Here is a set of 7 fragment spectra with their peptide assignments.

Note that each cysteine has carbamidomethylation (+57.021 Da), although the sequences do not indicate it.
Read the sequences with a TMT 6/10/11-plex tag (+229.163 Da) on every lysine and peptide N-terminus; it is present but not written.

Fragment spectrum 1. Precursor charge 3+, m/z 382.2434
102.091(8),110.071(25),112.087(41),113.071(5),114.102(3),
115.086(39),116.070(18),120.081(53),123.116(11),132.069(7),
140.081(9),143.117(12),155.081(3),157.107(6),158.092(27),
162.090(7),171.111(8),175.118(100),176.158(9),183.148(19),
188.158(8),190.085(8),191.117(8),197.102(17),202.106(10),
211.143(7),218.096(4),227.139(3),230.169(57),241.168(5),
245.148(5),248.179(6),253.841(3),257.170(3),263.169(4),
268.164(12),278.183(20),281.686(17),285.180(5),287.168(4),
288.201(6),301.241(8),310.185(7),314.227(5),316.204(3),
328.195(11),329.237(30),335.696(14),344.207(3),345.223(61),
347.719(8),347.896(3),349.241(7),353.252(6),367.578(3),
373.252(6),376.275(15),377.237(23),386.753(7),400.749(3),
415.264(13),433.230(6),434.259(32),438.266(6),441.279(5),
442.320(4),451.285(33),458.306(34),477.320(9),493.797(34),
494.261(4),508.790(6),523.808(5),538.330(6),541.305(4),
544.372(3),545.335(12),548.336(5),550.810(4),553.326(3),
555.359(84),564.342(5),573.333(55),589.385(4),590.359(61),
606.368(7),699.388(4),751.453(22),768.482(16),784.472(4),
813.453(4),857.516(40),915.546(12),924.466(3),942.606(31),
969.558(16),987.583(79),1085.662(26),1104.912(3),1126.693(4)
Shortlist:
* FGRPLGIR [very high]
Labelled peaks:
- 112.087: imm R-NH3
- 120.081: imm F
- 143.117: int LG-CO
- 157.107: y1-H2O
- 158.092: y1-NH3
- 171.111: int LG
- 175.118: y1
- 183.148: int PL-CO
- 211.143: int PL
- 230.169: cleaved tag
- 268.164: int PLG
- 278.183: y5^2
- 287.168: b3-NH3^2
- 288.201: y2
- 328.195: y3-NH3
- 335.696: b4-NH3^2
- 344.207: b4^2
- 345.223: y3
- 347.719: y6-NH3^2
- 349.241: a1
- 377.237: b1
- 400.749: b5^2
- 434.259: b2
- 441.279: y4-NH3
- 458.306: y4
- 538.330: y5-NH3
- 555.359: y5
- 573.333: b3-NH3
- 590.359: b3
- 751.453: y7-NH3
- 768.482: y7
- 857.516: b6

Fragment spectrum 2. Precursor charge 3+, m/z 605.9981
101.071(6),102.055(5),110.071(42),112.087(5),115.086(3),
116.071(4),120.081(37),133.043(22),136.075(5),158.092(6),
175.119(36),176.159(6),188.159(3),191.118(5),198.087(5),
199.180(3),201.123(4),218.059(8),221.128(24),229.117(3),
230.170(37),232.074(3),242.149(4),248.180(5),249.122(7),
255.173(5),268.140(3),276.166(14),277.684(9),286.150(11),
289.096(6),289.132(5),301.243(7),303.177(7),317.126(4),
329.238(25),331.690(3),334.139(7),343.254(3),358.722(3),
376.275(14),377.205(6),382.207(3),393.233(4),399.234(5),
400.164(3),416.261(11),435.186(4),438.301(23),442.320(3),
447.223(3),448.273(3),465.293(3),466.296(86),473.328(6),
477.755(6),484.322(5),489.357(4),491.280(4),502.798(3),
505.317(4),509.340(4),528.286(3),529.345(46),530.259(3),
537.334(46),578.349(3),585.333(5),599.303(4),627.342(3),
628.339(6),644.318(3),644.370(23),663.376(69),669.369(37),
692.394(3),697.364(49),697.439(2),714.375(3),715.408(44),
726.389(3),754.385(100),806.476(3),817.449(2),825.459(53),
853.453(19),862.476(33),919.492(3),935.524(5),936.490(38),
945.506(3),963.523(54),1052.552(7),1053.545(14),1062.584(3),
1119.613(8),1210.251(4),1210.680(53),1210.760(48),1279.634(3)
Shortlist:
* VHACGVTFADLLQR [very high]
Labelled peaks:
- 101.071: imm Q
- 110.071: imm H
- 112.087: imm R-NH3
- 120.081: imm F
- 133.043: imm C(cam)
- 158.092: y1-NH3
- 175.119: y1
- 201.123: int VT
- 218.059: int CG
- 221.128: int TF-CO
- 229.117: int DL
- 230.170: cleaved tag
- 232.074: int AC
- 242.149: int LQ
- 249.122: int TF
- 286.150: y2-NH3
- 289.096: int ACG
- 301.243: a1
- 303.177: y2
- 317.126: int CGV
- 329.238: b1
- 334.139: int FAD
- 399.234: y3-NH3
- 416.261: y3
- 435.186: int TFAD
- 438.301: a2
- 447.223: int FADL
- 466.296: b2
- 477.755: b7^2
- 509.340: a3
- 529.345: y4
- 537.334: b3
- 627.342: y5-NH3
- 644.318: b10^2
- 644.370: y5
- 669.369: a4
- 697.364: b4
- 715.408: y6
- 726.389: a5
- 754.385: b5
- 825.459: a6
- 853.453: b6
- 862.476: y7
- 936.490: b7-H2O
- 945.506: y8-H2O
- 963.523: y8
- 1062.584: y9
- 1119.613: y10
- 1279.634: y11

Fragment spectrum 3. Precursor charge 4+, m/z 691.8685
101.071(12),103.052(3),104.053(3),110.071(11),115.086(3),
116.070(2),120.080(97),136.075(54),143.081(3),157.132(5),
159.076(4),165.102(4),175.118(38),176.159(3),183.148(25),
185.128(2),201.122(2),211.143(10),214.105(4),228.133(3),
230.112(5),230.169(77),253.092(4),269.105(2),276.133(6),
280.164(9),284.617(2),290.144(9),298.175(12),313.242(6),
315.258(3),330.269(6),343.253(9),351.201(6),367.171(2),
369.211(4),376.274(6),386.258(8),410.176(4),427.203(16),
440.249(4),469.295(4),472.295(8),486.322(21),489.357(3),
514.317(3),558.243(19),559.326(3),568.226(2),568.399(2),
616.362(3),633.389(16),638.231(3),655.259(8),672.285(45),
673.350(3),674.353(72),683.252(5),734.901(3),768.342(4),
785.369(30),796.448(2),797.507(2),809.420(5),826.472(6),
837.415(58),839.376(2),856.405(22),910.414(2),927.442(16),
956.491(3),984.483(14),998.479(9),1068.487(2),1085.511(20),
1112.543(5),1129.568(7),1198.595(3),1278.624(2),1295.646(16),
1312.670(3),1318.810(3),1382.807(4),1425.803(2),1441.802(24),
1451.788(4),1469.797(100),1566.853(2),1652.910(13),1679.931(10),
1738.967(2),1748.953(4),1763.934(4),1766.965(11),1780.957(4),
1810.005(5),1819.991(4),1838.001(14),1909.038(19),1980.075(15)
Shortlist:
* IESDYFQKPISAAALNMHDR [very high]
Labelled peaks:
- 101.071: imm Q
- 104.053: imm M
- 110.071: imm H
- 115.086: int AA-CO
- 120.080: imm F
- 136.075: imm Y
- 143.081: int AA
- 157.132: int AL-CO
- 159.076: int SA
- 175.118: y1
- 183.148: int PI-CO
- 185.128: int AL
- 201.122: int IS
- 211.143: int PI
- 214.105: y3^2
- 228.133: int LN
- 230.112: int SAA
- 230.169: cleaved tag
- 253.092: int HD
- 269.105: int MH
- 276.133: int FQ
- 280.164: int PIS-H2O
- 290.144: y2
- 298.175: int PIS
- 315.258: a1
- 343.253: b1
- 369.211: int PISA
- 410.176: y3-NH3
- 427.203: y3
- 440.249: int PISAA
- 472.295: b2
- 486.322: int QK
- 558.243: y4
- 559.326: b3
- 568.399: int KPI
- 633.389: int FQK
- 655.259: y5-NH3
- 672.285: y5
- 674.353: b4
- 768.342: y6-NH3
- 785.369: y6
- 796.448: int YFQK
- 809.420: a5
- 837.415: b5
- 839.376: y7-NH3
- 856.405: y7
- 910.414: y8-NH3
- 927.442: y8
- 956.491: a6
- 984.483: b6
- 998.479: y9
- 1068.487: y10-NH3
- 1085.511: y10
- 1112.543: b7
- 1198.595: y11
- 1278.624: y12-NH3
- 1295.646: y12
- 1441.802: a8
- 1451.788: b8-H2O
- 1469.797: b8
- 1566.853: b9
- 1652.910: y13
- 1679.931: b10
- 1738.967: a11
- 1748.953: b11-H2O
- 1763.934: y14-NH3
- 1766.965: b11
- 1780.957: y14
- 1810.005: a12
- 1819.991: b12-H2O
- 1838.001: b12
- 1909.038: b13
- 1980.075: b14

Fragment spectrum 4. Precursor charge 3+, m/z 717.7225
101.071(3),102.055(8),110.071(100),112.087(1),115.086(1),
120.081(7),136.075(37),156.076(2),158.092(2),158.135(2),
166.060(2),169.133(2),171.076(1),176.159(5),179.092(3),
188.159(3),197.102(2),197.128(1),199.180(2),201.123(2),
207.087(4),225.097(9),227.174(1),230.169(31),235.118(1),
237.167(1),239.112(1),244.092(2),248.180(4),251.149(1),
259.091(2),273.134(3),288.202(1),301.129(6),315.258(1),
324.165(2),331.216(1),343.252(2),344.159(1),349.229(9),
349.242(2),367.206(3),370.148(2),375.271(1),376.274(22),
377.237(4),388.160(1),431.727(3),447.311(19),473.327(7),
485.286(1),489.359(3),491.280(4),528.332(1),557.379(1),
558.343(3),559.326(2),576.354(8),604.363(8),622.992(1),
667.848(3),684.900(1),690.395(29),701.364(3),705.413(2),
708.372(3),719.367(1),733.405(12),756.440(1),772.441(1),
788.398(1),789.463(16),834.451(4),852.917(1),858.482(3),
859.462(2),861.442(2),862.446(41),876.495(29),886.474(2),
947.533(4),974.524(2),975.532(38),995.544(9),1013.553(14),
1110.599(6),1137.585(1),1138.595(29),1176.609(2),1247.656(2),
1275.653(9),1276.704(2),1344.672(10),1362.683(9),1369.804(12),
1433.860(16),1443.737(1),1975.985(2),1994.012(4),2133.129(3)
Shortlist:
* FNLEELYHSVNEAK [very high]
Labelled peaks:
- 102.055: imm E
- 110.071: imm H
- 120.081: imm F
- 136.075: imm Y
- 197.102: int HS-CO
- 207.087: int HS-H2O
- 225.097: int HS
- 230.169: cleaved tag
- 244.092: int NE
- 259.091: int EE
- 273.134: int YH-CO
- 301.129: int YH
- 324.165: int HSV
- 349.242: a1
- 370.148: int YHS-H2O
- 376.274: y1
- 377.237: b1
- 388.160: int YHS
- 447.311: y2
- 491.280: b2
- 558.343: y3-H2O
- 559.326: y3-NH3
- 576.354: y3
- 604.363: b3
- 690.395: y4
- 701.364: y10-NH3^2
- 705.413: a4
- 733.405: b4
- 772.441: y5-NH3
- 788.398: b11^2
- 789.463: y5
- 834.451: a5
- 852.917: b12^2
- 858.482: y6-H2O
- 859.462: y6-NH3
- 862.446: b5
- 876.495: y6
- 947.533: a6
- 975.532: b6
- 995.544: y7-H2O
- 1013.553: y7
- 1110.599: a7
- 1138.595: b7
- 1176.609: y8
- 1247.656: a8
- 1275.653: b8
- 1344.672: b9-H2O
- 1362.683: b9
- 1443.737: b10-H2O

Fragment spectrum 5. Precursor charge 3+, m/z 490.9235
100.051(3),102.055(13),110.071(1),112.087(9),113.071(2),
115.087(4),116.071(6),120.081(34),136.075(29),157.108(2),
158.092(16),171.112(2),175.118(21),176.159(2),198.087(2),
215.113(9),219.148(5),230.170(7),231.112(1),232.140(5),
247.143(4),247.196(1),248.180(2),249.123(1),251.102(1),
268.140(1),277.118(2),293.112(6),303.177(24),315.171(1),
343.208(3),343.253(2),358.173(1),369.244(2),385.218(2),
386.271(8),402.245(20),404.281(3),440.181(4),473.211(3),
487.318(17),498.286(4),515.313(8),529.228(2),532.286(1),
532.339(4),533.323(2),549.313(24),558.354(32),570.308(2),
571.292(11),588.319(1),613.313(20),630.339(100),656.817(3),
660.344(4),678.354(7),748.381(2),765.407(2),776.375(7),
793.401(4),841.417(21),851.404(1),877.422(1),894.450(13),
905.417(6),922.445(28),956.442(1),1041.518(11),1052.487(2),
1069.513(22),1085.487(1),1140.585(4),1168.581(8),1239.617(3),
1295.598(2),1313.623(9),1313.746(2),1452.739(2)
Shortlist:
* REDYEFVAGR [very high]
Labelled peaks:
- 102.055: imm E
- 112.087: imm R-NH3
- 120.081: imm F
- 136.075: imm Y
- 157.108: y1-H2O
- 158.092: y1-NH3
- 171.112: int VA
- 175.118: y1
- 215.113: y2-NH3
- 219.148: int FV-CO
- 230.170: cleaved tag
- 232.140: y2
- 247.143: int FV
- 249.123: int EF-CO
- 277.118: int EF
- 293.112: int YE
- 303.177: y3
- 385.218: y4-NH3
- 386.271: b1
- 402.245: y4
- 440.181: int YEF
- 487.318: a2
- 498.286: b2-NH3
- 515.313: b2
- 532.286: y5-NH3
- 549.313: y5
- 613.313: b3-NH3
- 630.339: b3
- 660.344: y6-H2O
- 678.354: y6
- 765.407: a4
- 776.375: b4-NH3
- 793.401: b4
- 841.417: y7
- 894.450: a5
- 905.417: b5-NH3
- 922.445: b5
- 956.442: y8
- 1041.518: a6
- 1052.487: b6-NH3
- 1069.513: b6
- 1085.487: y9
- 1140.585: a7
- 1168.581: b7
- 1239.617: b8

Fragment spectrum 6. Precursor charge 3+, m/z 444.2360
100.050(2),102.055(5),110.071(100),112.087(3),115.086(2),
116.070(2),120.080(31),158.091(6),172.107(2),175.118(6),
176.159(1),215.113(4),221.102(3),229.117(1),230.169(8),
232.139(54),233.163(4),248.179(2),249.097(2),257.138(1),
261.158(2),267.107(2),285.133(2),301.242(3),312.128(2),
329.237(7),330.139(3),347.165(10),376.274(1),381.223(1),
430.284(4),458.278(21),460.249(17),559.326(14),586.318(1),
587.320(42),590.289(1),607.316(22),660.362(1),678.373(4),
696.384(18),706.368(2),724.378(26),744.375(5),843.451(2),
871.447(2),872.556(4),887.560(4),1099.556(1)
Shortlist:
* VEEHFLDGR [very high]
Labelled peaks:
- 102.055: imm E
- 110.071: imm H
- 112.087: imm R-NH3
- 120.080: imm F
- 158.091: y1-NH3
- 175.118: y1
- 215.113: y2-NH3
- 229.117: int LD
- 230.169: cleaved tag
- 232.139: y2
- 233.163: int FL-CO
- 249.097: int EH-H2O
- 257.138: int HF-CO
- 261.158: int FL
- 267.107: int EH
- 285.133: int HF
- 301.242: a1
- 329.237: b1
- 330.139: y3-NH3
- 347.165: y3
- 430.284: a2
- 458.278: b2
- 460.249: y4
- 559.326: a3
- 587.320: b3
- 590.289: y5-NH3
- 607.316: y5
- 696.384: a4
- 706.368: b4-H2O
- 724.378: b4
- 744.375: y6
- 843.451: a5
- 871.447: b5
- 1099.556: b7

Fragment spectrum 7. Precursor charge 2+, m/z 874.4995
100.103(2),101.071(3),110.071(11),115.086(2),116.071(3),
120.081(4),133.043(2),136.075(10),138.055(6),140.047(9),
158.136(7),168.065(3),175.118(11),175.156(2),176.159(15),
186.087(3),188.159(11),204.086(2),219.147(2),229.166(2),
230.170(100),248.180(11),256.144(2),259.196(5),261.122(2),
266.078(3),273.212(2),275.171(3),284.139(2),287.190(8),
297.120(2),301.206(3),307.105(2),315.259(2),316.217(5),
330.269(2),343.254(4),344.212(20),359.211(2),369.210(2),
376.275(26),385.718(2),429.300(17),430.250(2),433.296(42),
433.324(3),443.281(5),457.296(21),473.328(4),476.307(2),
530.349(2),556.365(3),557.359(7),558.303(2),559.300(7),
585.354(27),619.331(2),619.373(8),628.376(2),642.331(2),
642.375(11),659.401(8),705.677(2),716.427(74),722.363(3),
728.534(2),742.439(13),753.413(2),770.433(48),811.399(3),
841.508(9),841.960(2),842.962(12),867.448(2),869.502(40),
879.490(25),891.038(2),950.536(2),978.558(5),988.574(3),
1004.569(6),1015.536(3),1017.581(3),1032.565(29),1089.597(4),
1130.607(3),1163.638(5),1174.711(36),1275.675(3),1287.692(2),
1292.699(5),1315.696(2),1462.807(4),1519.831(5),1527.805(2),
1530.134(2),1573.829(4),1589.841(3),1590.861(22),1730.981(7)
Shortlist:
* GGLQGQVYPWGK [very high]
Labelled peaks:
- 101.071: imm Q
- 136.075: imm Y
- 186.087: int QG
- 230.170: cleaved tag
- 256.144: int PW-CO
- 259.196: a1
- 261.122: int YP
- 284.139: int PW
- 287.190: b1
- 316.217: a2
- 344.212: b2
- 376.275: y1
- 429.300: a3
- 433.296: y2
- 457.296: b3
- 557.359: a4
- 585.354: b4
- 619.373: y3
- 642.375: b5
- 716.427: y4
- 742.439: a6
- 753.413: b6-NH3
- 770.433: b6
- 841.508: a7
- 869.502: b7
- 879.490: y5
- 978.558: y6
- 1004.569: a8
- 1015.536: b8-NH3
- 1032.565: b8
- 1089.597: y7-NH3
- 1163.638: y8
- 1287.692: a10
- 1315.696: b10

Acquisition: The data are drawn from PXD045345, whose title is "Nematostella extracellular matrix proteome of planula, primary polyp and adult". Sample organism: Nematostella vectensis. Digestion of the proteins employed trypsin. Acquisition was done on Q Exactive.